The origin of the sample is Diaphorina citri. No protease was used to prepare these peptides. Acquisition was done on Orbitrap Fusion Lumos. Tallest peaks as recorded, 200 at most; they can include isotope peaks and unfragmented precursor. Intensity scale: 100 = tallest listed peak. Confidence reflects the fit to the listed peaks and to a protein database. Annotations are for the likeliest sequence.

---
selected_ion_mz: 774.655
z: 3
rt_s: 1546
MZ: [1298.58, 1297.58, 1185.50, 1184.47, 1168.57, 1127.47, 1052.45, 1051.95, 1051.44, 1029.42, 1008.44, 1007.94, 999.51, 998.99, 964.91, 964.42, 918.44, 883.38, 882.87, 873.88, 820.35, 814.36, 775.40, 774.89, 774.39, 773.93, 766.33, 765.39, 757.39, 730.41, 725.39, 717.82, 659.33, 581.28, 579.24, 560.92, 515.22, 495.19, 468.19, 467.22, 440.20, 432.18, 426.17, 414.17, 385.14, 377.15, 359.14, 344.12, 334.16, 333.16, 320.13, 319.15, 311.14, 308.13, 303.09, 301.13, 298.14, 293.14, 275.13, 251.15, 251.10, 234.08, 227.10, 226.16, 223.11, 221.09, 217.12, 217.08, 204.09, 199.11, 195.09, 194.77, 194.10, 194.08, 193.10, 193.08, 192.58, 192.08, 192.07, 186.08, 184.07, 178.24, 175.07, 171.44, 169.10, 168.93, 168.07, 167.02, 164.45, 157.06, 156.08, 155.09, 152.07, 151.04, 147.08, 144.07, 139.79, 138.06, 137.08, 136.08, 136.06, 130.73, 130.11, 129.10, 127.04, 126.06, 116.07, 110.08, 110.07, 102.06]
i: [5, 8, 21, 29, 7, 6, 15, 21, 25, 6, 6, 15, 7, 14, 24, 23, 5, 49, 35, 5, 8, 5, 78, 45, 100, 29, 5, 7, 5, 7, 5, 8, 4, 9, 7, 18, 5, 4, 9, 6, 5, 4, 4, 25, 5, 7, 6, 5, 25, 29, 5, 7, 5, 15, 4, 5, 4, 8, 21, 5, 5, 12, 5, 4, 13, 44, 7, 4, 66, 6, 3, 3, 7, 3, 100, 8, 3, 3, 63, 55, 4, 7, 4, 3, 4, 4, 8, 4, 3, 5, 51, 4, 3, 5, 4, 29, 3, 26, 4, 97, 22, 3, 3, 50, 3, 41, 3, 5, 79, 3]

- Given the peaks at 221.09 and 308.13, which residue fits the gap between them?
  Peak-to-peak difference 87.04; matches serine (S), residue mass 87.03.

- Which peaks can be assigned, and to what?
  imm E (102.06) | imm H (110.07) | imm Y (136.08) | imm Y M+1 (137.08) | y1 (156.08) | a2 (193.10) | a2 M+1 (194.10) | b2 (221.09) | y2-H2O (275.13) | y2 (293.14) | b3 (308.13) | b4-H2O (377.15) | y12++ (717.82) | y6 (820.35) | y16-H2O++ (873.88) | y16++ (882.87) | y16++ M+1 (883.38) | y17++ (964.42) | y18++ (1007.94) | y18++ M+1 (1008.44) | y19++ (1051.44) | y9 (1127.47) | y10 (1184.47) | y11 (1297.58) | y11 M+1 (1298.58)

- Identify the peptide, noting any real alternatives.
  * GYSSYGGSEHLGGSYSYNYHH: 0.99

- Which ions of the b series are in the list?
  b2 and b3.

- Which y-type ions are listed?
  y1, y2, y6, y9, y10, y11, y12, y16, y17, y18 and y19.

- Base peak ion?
  The signal at m/z 193.10 is annotated a2: the first 2 residues (GY), charge 1+, minus CO.